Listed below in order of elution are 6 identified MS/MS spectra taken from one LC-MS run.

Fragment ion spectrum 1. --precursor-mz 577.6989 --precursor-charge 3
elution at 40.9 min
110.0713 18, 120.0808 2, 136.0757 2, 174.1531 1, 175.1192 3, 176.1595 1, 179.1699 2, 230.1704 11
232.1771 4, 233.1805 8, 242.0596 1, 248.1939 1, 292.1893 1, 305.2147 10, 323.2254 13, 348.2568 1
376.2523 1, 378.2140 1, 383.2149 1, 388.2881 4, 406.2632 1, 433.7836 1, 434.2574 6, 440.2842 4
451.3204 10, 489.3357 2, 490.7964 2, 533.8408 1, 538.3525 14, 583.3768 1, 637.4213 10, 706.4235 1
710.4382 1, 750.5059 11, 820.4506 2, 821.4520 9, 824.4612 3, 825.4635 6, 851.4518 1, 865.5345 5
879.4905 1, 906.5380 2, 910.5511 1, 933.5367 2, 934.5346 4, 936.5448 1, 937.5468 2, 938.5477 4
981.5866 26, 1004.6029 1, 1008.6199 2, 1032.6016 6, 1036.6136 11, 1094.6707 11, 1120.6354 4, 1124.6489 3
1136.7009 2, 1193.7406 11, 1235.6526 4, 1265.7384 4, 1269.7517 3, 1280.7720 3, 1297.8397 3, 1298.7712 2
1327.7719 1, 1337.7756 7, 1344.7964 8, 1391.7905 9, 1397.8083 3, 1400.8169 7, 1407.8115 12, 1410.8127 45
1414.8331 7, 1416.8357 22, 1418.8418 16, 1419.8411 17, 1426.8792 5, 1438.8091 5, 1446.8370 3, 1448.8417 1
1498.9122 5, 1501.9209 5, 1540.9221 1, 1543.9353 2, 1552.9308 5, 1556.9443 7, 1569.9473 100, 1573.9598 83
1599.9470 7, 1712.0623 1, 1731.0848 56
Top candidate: [TMTpro]-EK[TMTpro]DIVSK[TMTpro] - firm, 99%
Mods: a TMTpro tag on the N-terminus, a TMTpro tag on K2 and a TMTpro tag on K7
Elemental formula: C59[13C]21H138N12[15N]6O22
Calculated mass: 1730.0760 Da
Error: -0.6 ppm
Stretches of unproven order: none
Ions assigned:
- y1 +K[TMTpro], 451.3204
- y2 +S, 538.3525
- y3 +V, 637.4213
- y4 +I, 750.5059
- y5 +D, 865.5345
- y6 +K[TMTpro], 1297.8397
- b1 +[TMTpro]-E, 434.2574
- b2^2 +K[TMTpro], 433.7836
- b3 +D, 981.5866
- b4 +I, 1094.6707
- b5 +V, 1193.7406
- b6 +S, 1280.7720
- a1, 406.2632
- precursor, 1731.0848
- intact tag, 305.2147

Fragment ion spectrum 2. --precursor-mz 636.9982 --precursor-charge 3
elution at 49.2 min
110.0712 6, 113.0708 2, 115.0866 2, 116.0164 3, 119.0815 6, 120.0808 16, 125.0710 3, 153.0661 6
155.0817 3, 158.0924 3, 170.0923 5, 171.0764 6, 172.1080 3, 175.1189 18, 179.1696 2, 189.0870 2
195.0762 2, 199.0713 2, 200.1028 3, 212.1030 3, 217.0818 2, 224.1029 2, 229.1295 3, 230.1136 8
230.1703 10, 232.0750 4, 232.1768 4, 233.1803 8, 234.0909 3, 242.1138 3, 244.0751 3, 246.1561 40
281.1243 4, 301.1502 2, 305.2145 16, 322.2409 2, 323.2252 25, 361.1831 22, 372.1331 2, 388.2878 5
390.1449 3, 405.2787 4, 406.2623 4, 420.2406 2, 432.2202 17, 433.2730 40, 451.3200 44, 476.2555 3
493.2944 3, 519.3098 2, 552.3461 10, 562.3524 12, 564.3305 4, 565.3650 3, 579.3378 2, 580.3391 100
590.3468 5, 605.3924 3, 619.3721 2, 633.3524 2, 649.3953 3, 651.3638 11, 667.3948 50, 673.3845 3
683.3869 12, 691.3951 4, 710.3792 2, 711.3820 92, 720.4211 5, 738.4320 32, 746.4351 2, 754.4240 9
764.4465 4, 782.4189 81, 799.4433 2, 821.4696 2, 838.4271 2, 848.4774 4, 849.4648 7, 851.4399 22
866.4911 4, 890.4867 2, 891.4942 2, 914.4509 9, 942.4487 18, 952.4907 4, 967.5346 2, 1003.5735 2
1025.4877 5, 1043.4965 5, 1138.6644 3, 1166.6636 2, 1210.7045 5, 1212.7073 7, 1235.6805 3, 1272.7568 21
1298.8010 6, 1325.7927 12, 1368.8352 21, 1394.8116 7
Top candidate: [TMTpro]-QFMAC[Carbamidomethyl]TQASEK[TMTpro] - firm, 99%
Mods: a TMTpro tag on the N-terminus, carbamidomethylation on C5 and a TMTpro tag on K11
Elemental formula: C69[13C]14H135N17[15N]4O25S2
Calculated mass: 1907.9730 Da
Error: -0.1 ppm
Stretches of unproven order: S9-E10
Ions assigned:
- y1 +K[TMTpro], 451.3200
- y3 +SE, 667.3948
- y4 +A, 738.4320
- y5 +Q, 866.4911
- y6 +T, 967.5346
- b1 +[TMTpro]-Q, 433.2730
- b2 +F, 580.3391
- b3 +M, 711.3820
- b4 +A, 782.4189
- b5 +C[Carbamidomethyl], 942.4487
- b6 +T, 1043.4965
- y2-H2O, 562.3524
- y4-H2O, 720.4211
- y5-H2O, 848.4774
- y5-NH3, 849.4648
- b6-H2O, 1025.4877
- a1, 405.2787
- a2, 552.3461
- a3, 683.3869
- a4, 754.4240
- a5, 914.4509
- internal-QA-CO, 172.1080
- internal-SE-CO, 189.0870
- internal-SE-H2O, 199.0713
- internal-QA, 200.1028
- internal-TQ-H2O, 212.1030
- internal-SE, 217.0818
- internal-TQ, 230.1136
- internal-AC[Carbamidomethyl], 232.0750
- internal-TQA, 301.1502
- internal-C[Carbamidomethyl]TQ-H2O, 372.1331
- internal-C[Carbamidomethyl]TQ, 390.1449
- imm F, 120.0808
- intact tag, 305.2145

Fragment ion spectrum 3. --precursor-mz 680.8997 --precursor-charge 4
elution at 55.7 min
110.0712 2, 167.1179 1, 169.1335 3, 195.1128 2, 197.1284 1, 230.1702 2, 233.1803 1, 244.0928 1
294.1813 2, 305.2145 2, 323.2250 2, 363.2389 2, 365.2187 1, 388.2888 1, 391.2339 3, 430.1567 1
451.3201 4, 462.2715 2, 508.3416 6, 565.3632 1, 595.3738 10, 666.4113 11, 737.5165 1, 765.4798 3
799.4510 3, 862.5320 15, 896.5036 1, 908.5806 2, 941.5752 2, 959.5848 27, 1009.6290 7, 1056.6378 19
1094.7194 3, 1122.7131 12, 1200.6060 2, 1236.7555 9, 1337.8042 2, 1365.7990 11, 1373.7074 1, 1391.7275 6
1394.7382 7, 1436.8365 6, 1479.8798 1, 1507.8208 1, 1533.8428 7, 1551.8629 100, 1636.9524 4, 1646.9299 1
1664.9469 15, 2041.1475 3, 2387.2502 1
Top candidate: [TMTpro]-K[TMTpro]GNTINEADIPPPVASGK[TMTpro] - firm, 99%
Mods: a TMTpro tag on the N-terminus, a TMTpro tag on K1 and a TMTpro tag on K18
Elemental formula: C102[13C]21H205N25[15N]6O36
Calculated mass: 2719.5690 Da
Error: +0.2 ppm
Stretches of unproven order: G2-N3
Ions assigned:
- y1 +K[TMTpro], 451.3201
- y2 +G, 508.3416
- y3 +S, 595.3738
- y4 +A, 666.4113
- y5 +V, 765.4798
- y6 +P, 862.5320
- y7 +P, 959.5848
- y8 +P, 1056.6378
- b1 +[TMTpro]-K[TMTpro], 737.5165
- b3 +GN, 908.5806
- b4 +T, 1009.6290
- b5 +I, 1122.7131
- b6 +N, 1236.7555
- b7 +E, 1365.7990
- b8 +A, 1436.8365
- b9 +D, 1551.8629
- b10 +I, 1664.9469
- y7-H2O, 941.5752
- b9-H2O, 1533.8428
- b10-H2O, 1646.9299
- a5, 1094.7194
- a7, 1337.8042
- a10, 1636.9524
- internal-PP-CO, 167.1179
- internal-PV-CO, 169.1335
- internal-PP, 195.1128
- internal-PV, 197.1284
- internal-NE, 244.0928
- internal-PPV, 294.1813
- internal-PPVA, 365.2187
- internal-PPPV, 391.2339
- internal-NEAD, 430.1567
- internal-PPPVA, 462.2715
- intact tag, 305.2145

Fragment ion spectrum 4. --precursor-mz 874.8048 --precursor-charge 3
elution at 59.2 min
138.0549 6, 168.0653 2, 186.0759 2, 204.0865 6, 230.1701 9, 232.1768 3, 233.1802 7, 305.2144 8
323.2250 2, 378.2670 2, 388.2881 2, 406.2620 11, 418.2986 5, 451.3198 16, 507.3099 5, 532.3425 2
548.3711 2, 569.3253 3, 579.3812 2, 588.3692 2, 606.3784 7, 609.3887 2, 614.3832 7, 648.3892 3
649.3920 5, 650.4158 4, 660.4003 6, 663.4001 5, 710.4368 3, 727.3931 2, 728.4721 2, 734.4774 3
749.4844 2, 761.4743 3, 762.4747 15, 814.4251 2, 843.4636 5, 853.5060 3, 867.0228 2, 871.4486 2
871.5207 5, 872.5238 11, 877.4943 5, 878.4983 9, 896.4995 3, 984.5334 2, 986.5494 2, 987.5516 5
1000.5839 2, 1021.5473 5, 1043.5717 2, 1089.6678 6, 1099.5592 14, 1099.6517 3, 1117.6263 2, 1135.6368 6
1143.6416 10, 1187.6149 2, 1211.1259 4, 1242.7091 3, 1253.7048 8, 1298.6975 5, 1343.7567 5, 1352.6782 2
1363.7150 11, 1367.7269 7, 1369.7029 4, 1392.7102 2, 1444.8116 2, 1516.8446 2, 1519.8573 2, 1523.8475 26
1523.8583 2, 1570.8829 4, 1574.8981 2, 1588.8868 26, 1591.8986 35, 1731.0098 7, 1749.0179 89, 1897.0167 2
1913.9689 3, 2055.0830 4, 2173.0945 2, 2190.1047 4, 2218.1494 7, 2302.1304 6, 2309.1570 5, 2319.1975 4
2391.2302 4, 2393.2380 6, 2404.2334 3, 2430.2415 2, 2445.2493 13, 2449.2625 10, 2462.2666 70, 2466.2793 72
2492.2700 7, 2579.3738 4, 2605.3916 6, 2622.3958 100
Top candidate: [TMTpro]-TYGTSGLDNRPLFGETSAK[TMTpro] - good, 90%
Mods: a TMTpro tag on the N-terminus and a TMTpro tag on K19
Elemental formula: C103[13C]14H186N26[15N]4O37
Calculated mass: 2621.3946 Da
Error: -0.8 ppm
Stretches of unproven order: G3-T4, N9-R10, P11-L12, G14-E15, S17-A18
Ions assigned:
- y1 +K[TMTpro], 451.3198
- y3 +SA, 609.3887
- y4 +T, 710.4368
- y6 +GE, 896.4995
- y7 +F, 1043.5717
- y9 +PL, 1253.7048
- y11 +NR, 1523.8475
- b1 +[TMTpro]-T, 406.2620
- b2 +Y, 569.3253
- b4 +GT, 727.3931
- b5 +S, 814.4251
- b6 +G, 871.4486
- b7 +L, 984.5334
- b8 +D, 1099.5592
- b10 +NR, 1369.7029
- y6-H2O, 878.4983
- b10-NH3, 1352.6782
- a1, 378.2670
- precursor, 2622.3958
- intact tag, 305.2144

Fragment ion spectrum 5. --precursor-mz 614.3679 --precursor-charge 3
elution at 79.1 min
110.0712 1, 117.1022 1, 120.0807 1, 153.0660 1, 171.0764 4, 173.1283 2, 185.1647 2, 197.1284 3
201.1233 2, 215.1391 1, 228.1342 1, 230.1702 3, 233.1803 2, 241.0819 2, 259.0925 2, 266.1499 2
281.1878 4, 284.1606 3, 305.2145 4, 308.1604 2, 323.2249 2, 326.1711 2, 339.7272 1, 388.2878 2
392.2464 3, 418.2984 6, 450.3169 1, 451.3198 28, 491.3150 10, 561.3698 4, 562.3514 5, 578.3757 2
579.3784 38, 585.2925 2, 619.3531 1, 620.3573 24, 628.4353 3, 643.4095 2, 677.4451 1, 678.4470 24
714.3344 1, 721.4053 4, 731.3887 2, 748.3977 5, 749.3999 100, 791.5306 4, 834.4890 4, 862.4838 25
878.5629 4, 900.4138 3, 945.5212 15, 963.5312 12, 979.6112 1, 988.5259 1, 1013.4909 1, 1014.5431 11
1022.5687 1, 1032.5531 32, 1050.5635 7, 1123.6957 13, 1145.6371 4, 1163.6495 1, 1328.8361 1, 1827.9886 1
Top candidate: [TMTpro]-SVEEITSLVQK[TMTpro] - firm, 99%
Mods: a TMTpro tag on the N-terminus and a TMTpro tag on K11
Elemental formula: C69[13C]14H143N15[15N]4O26
Calculated mass: 1840.0803 Da
Error: +0.9 ppm
Stretches of unproven order: none
Ions assigned:
- y1 +K[TMTpro], 451.3198
- y2 +Q, 579.3784
- y3 +V, 678.4470
- y3^2, 339.7272
- y4 +L, 791.5306
- y5 +S, 878.5629
- y6 +T, 979.6112
- b1 +[TMTpro]-S, 392.2464
- b2 +V, 491.3150
- b3 +E, 620.3573
- b4 +E, 749.3999
- b5 +I, 862.4838
- b6 +T, 963.5312
- b7 +S, 1050.5635
- b8 +L, 1163.6495
- y2-H2O, 561.3698
- y2-NH3, 562.3514
- b4-H2O, 731.3887
- b6-H2O, 945.5212
- b7-H2O, 1032.5531
- b8-H2O, 1145.6371
- a4, 721.4053
- a5, 834.4890
- a7, 1022.5687
- internal-SL-CO, 173.1283
- internal-IT-H2O, 197.1284
- internal-SL, 201.1233
- internal-IT, 215.1391
- internal-VQ, 228.1342
- internal-EE-H2O, 241.0819
- internal-EE, 259.0925
- intact tag, 305.2145

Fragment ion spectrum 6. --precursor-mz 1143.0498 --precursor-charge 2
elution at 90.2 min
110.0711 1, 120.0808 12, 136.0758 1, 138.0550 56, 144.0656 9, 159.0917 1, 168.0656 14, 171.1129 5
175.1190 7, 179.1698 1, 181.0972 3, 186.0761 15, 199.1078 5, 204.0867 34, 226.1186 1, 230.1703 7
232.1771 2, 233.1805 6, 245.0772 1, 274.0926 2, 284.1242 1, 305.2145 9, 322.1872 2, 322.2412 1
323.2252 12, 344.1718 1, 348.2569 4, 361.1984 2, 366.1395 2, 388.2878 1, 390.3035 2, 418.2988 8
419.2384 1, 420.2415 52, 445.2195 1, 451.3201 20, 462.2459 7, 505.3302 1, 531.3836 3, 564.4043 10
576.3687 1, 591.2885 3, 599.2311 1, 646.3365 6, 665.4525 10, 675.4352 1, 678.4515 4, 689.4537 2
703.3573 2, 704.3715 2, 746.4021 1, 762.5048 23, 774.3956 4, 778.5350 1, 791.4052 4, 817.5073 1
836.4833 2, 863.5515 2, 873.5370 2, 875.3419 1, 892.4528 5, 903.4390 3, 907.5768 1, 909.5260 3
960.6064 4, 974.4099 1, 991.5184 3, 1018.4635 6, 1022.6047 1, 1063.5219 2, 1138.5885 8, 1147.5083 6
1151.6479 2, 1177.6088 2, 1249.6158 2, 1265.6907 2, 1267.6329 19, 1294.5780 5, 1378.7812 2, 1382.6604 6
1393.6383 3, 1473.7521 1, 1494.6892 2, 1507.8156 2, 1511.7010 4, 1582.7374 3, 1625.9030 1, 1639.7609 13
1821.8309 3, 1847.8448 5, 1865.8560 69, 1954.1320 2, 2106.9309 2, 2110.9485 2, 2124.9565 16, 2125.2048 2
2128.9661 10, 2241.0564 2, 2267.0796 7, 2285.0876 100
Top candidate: [TMTpro]-DPEGAEDEFVTSIETWR - firm, 99%
Mods: a TMTpro tag on the N-terminus
Elemental formula: C94[13C]7H150N22[15N]2O36
Calculated mass: 2284.0820 Da
Error: +1.3 ppm
Stretches of unproven order: P2-E3
Ions assigned:
- y1 +R, 175.1190
- y2 +W, 361.1984
- y3 +T, 462.2459
- y4 +E, 591.2885
- y5 +I, 704.3715
- y6 +S, 791.4052
- y7 +T, 892.4528
- y8 +V, 991.5184
- y9 +F, 1138.5885
- y10 +E, 1267.6329
- y11 +D, 1382.6604
- y12 +E, 1511.7010
- y13 +A, 1582.7374
- y14 +G, 1639.7609
- y16 +PE, 1865.8560
- b1 +[TMTpro]-D, 420.2415
- b3 +PE, 646.3365
- b4 +G, 703.3573
- b5 +A, 774.3956
- b6 +E, 903.4390
- b7 +D, 1018.4635
- b8 +E, 1147.5083
- b9 +F, 1294.5780
- b10 +V, 1393.6383
- b11 +T, 1494.6892
- y2-NH3, 344.1718
- y3-NH3, 445.2195
- y10-H2O, 1249.6158
- y16-H2O, 1847.8448
- a5, 746.4021
- precursor, 2285.0876
- internal-PEG, 284.1242
- internal-PEGAED, 599.2311
- imm F, 120.0808
- imm W, 159.0917
- intact tag, 305.2145

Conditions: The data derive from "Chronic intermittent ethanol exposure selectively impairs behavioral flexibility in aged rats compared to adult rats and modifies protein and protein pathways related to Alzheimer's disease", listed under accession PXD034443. Sampled organism(s): Rattus norvegicus. The sample: material: hippocampus; time: aged (70 weeks old at start); tmt mix: ethanol gavage and water gavage rats; fraction: 6. Peptides were produced with trypsin as the protease. Instrument | Q Exactive HF.